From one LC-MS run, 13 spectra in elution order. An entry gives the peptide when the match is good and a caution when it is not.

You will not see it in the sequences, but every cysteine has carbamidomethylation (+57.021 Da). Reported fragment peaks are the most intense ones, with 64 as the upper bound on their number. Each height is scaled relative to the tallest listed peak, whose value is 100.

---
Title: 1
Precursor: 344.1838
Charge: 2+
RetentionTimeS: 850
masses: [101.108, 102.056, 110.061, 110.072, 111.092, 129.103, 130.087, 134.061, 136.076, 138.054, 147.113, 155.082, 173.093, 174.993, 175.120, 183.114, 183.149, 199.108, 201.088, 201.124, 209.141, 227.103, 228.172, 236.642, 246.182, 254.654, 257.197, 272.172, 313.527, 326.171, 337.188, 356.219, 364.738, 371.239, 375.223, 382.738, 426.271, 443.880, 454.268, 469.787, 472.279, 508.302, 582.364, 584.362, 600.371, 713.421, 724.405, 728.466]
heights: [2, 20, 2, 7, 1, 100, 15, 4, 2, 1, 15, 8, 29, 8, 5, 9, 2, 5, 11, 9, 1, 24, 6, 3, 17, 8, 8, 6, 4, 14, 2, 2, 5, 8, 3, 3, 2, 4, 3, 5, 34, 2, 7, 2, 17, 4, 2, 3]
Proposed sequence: none found

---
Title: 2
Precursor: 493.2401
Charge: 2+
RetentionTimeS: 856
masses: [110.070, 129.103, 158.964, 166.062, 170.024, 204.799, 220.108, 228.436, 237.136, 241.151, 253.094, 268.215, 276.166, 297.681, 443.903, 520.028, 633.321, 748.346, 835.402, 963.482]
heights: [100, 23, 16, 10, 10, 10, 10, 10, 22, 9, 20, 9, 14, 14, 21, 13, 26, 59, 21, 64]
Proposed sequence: not identified

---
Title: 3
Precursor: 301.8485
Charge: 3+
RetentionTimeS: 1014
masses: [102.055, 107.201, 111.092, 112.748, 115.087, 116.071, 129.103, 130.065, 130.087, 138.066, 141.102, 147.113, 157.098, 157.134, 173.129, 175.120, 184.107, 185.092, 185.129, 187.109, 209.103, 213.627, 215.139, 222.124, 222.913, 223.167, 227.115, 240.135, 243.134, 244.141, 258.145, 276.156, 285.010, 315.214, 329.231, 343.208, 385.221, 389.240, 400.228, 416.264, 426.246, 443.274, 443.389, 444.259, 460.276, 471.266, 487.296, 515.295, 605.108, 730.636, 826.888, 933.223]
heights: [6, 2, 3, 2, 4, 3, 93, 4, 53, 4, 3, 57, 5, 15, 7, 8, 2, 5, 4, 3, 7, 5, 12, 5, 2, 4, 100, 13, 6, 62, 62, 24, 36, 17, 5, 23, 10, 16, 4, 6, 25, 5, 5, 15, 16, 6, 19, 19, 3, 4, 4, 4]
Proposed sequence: SRVTAIEK [0.95]
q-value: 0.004
Interpreted peaks: immonium E 102.055 | y1-H2O 129.103 | y2-NH3^2 130.065 | y1-NH3 130.087 | y1 147.113 | internal AI-CO 157.134 | internal AI 185.129 | b4-H2O^2 213.627 | internal IE-CO 215.139 | b2-NH3 227.115 | internal IE 243.134 | b2 244.141 | y2-H2O 258.145 | y2 276.156 | a3 315.214 | b3 343.208 | y3 389.240 | a4 416.264 | b4-H2O 426.246 | b4 444.259 | y4 460.276 | a5 487.296 | b5 515.295

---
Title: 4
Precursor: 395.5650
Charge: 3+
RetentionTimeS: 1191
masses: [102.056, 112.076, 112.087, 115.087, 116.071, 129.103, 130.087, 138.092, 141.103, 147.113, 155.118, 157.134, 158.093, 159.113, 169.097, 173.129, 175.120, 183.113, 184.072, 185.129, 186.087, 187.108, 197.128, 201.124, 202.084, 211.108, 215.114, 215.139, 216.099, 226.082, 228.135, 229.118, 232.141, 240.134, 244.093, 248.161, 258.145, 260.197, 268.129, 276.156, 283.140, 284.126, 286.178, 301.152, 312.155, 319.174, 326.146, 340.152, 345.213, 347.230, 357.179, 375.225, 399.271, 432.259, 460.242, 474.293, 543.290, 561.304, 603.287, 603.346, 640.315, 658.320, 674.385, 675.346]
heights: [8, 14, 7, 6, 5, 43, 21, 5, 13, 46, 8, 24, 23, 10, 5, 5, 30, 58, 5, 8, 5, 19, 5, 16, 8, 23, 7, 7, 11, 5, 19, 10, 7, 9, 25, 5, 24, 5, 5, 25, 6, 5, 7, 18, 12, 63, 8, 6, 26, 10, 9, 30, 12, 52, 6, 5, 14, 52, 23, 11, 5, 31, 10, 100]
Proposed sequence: unknown

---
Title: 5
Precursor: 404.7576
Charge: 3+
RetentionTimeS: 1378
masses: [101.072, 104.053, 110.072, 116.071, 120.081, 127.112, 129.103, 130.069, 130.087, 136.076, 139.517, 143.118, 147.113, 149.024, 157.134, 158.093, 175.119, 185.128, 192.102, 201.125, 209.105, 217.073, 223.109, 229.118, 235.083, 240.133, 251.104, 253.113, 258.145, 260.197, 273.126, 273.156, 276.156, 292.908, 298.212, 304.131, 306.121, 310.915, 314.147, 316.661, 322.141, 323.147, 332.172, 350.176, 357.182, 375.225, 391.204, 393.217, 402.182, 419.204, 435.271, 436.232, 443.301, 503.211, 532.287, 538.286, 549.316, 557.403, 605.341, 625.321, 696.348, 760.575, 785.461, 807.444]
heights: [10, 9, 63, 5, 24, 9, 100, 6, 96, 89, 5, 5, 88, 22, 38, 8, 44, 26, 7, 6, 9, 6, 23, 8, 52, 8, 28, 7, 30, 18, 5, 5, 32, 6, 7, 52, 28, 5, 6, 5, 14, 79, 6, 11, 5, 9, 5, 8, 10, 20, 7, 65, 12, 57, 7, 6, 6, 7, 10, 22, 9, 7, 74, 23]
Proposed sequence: unassigned

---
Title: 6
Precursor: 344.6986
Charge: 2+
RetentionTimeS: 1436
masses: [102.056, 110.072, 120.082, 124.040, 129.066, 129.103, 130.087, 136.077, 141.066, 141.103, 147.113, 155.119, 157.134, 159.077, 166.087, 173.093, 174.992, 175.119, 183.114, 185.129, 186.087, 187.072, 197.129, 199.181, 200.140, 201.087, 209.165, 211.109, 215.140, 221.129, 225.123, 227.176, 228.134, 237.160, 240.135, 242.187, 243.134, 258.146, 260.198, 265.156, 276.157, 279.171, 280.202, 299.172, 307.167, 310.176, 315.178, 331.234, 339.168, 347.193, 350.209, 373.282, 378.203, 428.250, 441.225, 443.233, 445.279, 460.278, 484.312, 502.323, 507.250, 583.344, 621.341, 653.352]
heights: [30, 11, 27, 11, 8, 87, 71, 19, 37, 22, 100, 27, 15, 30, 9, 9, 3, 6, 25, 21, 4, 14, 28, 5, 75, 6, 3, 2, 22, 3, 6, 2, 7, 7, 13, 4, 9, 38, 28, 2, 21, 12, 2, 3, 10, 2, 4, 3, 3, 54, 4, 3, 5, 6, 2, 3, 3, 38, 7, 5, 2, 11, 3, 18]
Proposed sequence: no peptide assigned

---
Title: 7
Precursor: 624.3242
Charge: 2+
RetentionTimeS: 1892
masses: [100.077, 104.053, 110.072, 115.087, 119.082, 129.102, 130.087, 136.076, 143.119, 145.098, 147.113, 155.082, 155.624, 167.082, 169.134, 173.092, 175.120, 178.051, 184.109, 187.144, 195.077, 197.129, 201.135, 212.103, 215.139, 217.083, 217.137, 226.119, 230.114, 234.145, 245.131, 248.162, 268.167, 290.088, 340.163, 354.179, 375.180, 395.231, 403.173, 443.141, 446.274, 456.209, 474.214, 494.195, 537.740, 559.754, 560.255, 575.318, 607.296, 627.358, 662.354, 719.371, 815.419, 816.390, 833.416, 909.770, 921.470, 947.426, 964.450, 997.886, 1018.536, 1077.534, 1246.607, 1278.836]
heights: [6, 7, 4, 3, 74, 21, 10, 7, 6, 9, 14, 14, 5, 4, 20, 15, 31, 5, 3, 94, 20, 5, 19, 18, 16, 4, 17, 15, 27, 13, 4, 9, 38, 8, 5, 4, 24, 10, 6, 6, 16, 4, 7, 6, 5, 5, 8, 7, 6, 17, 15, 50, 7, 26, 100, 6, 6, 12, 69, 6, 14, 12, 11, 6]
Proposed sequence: TQPNQNGLFTK [0.90]
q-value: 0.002
Interpreted peaks: y1-H2O 129.102 | y1-NH3 130.087 | y1 147.113 | b2-H2O 212.103 | b2 230.114 | y2 248.162 | y3 395.231 | y6-NH3 662.354 | y9 1018.536
Likely also present: ATLMNGSETVAR, charge 2, m/z 625.32; its peaks: b2 173.092 | y1 175.120 | y4 446.274 | y5 575.318 | y7 719.371 | y8 833.416 | y9 964.450 | y10 1077.534

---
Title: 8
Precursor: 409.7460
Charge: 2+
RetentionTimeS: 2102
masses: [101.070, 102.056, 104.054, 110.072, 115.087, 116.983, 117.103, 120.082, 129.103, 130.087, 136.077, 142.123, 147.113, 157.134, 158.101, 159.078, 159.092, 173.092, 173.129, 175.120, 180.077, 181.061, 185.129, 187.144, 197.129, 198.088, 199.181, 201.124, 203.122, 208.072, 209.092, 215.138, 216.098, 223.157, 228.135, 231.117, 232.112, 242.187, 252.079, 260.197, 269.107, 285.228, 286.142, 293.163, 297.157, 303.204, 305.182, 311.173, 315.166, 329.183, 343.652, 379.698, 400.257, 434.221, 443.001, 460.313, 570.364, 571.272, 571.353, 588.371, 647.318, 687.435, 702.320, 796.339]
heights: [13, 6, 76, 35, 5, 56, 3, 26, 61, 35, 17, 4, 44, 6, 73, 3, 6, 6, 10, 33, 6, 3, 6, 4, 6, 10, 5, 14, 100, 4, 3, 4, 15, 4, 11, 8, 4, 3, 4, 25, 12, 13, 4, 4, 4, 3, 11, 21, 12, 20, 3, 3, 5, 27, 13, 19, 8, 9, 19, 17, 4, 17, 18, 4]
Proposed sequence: MVQSLLK [0.90]
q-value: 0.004
Interpreted peaks: immonium Q 101.070 | immonium M 104.054 | y1-H2O 129.103 | y1-NH3 130.087 | y1 147.113 | a2 203.122 | b2 231.117 | y2-H2O 242.187 | y2 260.197 | internal VQS-H2O 297.157 | internal QSL-H2O 311.173 | internal VQS 315.166 | internal QSL 329.183 | y4 460.313 | y5-H2O 570.364 | y5 588.371 | y6 687.435

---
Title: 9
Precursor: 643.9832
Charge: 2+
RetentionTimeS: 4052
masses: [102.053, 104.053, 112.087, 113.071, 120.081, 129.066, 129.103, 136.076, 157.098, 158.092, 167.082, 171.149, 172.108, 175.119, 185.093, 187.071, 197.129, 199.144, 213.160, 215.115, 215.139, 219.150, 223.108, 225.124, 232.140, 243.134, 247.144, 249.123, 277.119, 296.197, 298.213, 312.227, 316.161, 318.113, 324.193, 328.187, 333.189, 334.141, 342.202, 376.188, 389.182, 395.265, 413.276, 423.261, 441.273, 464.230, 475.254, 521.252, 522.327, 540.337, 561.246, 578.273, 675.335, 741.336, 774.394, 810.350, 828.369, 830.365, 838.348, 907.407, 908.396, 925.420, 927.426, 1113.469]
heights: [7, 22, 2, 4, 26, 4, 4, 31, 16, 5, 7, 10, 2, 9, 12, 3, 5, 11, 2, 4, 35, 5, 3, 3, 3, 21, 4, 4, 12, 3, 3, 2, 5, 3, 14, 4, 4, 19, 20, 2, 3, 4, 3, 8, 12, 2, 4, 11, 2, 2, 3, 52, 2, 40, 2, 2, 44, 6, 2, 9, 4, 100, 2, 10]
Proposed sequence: no peptide assigned
Part of the spectrum fits: EIVVVFEGMPSYGGMTGR, charge 3, m/z 643.65; its peaks: y1 175.119 | y2 232.140 | b2 243.134 | y3 333.189 | b3 342.202 | b4 441.273 | y4 464.230 | y5 521.252 | b5 540.337 | y6 578.273 | y7 741.336 | y8 828.369 | y9 925.420

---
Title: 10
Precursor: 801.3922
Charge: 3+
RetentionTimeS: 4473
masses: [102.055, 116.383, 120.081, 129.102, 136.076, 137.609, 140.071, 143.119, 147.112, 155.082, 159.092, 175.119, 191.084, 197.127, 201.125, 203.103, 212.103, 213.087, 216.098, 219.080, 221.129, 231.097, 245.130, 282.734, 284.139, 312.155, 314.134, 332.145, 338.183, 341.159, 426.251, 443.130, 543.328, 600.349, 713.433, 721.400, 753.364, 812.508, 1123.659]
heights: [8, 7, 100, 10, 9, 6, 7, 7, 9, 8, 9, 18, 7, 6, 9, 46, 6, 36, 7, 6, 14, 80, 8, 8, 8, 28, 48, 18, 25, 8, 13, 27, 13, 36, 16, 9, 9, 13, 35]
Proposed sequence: not identified
Part of the spectrum fits: TETFPDVVIGPWLK, charge 2, m/z 801.43; its peaks: y1 147.112 | b2 231.097 | b3 332.145 | y4 543.328 | y5 600.349 | y6 713.433 | y7 812.508 | y10 1123.659

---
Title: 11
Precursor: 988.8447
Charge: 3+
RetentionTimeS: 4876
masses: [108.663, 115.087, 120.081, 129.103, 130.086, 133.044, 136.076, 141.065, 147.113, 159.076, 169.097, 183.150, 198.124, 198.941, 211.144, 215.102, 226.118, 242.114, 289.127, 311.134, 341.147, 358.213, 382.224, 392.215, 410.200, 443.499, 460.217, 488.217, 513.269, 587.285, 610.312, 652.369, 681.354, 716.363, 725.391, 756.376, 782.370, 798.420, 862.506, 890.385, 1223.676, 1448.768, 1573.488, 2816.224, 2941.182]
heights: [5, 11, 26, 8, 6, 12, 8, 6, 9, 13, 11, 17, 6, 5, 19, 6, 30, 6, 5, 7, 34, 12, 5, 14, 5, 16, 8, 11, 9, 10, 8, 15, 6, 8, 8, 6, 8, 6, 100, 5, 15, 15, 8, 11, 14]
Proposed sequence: SATSLASVIGTEACPAPQDFVPIFLSSAK [0.90]
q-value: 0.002
Interpreted peaks: immonium F 120.081 | y1-H2O 129.103 | y1-NH3 130.086 | immonium C(cam) 133.044 | b2-H2O 141.065 | y1 147.113 | b2 159.076 | internal PA 169.097 | internal PI-CO 183.150 | internal PQ-CO 198.124 | internal PI 211.144 | internal PQ 226.118 | b3-H2O 242.114 | internal PQD 341.147 | internal PIF 358.213 | y4 392.215 | internal PQDF 488.217 | b6-H2O 513.269 | internal PQDFV 587.285 | y6 652.369 | y8 862.506 | y11 1223.676

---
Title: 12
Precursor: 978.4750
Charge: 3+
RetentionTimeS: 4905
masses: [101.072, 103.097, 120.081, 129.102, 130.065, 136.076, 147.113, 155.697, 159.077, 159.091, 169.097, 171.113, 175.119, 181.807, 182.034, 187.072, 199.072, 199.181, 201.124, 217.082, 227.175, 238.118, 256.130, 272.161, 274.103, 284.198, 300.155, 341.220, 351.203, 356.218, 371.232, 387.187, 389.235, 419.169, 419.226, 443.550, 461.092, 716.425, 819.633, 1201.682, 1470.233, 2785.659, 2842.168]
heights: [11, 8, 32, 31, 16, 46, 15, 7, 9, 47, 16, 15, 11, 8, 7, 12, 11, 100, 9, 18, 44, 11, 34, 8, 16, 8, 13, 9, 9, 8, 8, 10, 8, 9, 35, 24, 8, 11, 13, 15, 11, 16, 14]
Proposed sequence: no reliable match

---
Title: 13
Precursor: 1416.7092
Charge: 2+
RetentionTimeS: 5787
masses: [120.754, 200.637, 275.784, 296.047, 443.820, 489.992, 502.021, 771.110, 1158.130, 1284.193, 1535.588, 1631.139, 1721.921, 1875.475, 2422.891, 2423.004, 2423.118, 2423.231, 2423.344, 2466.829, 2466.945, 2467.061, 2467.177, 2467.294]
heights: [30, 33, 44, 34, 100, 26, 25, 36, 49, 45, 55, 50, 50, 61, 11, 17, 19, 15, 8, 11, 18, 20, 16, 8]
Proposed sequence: unknown

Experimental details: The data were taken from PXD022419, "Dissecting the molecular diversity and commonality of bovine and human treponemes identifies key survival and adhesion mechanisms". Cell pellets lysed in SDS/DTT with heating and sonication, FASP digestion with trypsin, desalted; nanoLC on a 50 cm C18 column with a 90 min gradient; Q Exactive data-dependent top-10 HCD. Sample details: material: cell pellet. Digest: trypsin. The mass spectrometer was Q Exactive.